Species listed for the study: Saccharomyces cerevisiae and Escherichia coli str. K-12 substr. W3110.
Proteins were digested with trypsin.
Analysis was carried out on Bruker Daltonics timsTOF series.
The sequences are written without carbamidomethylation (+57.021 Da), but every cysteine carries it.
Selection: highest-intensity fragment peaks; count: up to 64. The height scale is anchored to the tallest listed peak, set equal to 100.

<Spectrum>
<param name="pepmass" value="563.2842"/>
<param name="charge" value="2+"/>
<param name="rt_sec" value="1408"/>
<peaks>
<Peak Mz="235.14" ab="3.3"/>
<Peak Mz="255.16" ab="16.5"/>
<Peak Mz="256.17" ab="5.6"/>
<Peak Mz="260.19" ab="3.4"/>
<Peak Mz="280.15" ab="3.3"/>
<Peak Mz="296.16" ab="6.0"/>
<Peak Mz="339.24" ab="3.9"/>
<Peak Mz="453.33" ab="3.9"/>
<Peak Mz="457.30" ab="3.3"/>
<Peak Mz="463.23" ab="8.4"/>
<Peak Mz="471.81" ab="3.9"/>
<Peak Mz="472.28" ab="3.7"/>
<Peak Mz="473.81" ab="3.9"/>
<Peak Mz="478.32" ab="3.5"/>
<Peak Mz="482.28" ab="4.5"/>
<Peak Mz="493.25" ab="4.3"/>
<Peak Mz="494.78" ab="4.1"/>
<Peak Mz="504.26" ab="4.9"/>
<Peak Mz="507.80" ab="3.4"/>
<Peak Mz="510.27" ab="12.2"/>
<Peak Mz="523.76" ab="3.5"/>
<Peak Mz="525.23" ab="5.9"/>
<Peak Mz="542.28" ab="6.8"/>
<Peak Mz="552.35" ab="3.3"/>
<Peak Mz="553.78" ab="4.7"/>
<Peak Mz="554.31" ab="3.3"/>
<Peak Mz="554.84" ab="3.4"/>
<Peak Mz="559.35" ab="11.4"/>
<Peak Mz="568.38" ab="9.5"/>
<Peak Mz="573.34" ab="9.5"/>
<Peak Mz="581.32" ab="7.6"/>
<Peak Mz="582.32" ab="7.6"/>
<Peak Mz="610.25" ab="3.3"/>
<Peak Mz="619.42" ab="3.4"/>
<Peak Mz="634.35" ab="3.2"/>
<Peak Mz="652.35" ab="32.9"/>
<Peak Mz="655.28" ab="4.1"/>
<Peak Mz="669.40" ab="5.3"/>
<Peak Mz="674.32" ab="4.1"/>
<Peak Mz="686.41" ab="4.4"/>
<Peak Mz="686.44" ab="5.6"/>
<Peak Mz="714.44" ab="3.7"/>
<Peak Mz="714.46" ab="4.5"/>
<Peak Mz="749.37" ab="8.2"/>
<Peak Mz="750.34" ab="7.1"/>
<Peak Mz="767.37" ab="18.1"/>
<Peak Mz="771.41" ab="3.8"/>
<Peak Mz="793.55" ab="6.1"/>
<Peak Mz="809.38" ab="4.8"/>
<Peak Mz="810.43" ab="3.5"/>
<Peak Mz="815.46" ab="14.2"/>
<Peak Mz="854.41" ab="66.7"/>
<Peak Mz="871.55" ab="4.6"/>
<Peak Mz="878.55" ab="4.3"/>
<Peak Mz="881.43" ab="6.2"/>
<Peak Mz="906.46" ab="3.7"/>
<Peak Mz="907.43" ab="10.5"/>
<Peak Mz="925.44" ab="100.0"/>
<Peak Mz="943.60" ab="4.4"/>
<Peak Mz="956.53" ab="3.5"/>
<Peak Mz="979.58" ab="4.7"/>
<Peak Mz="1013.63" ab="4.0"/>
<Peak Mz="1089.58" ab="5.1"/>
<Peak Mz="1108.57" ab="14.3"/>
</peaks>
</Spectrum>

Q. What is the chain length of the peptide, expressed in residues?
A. The peptide has 11 residues.

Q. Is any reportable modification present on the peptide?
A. No reportable modification.

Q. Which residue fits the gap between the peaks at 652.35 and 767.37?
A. Subtraction gives 115.02, which matches the residue mass of aspartate (D) (115.03).

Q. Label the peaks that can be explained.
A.
510.27	y4
581.32	y5
652.35	y6
767.37	y7
925.44	y9
463.23	y9++
854.41	b9
493.25	y4-NH3
749.37	y7-H2O
750.34	y7-NH3
907.43	y9-H2O
504.26	y10-NH3++

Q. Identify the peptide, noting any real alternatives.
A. TVASDAAHTPR
P(correct): 99%
Other contenders: nothing close

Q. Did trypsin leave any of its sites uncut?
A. None present.

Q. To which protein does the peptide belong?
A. 2,3-dihydro-2,3-dihydroxybenzoate dehydrogenase (entA, P15047, Escherichia coli), residues 128 to 138.

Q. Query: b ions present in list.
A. b9.

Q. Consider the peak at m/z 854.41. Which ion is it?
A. What appears at m/z 854.41 is b9, namely the first 9 residues (TVASDAAHT), charge 1+.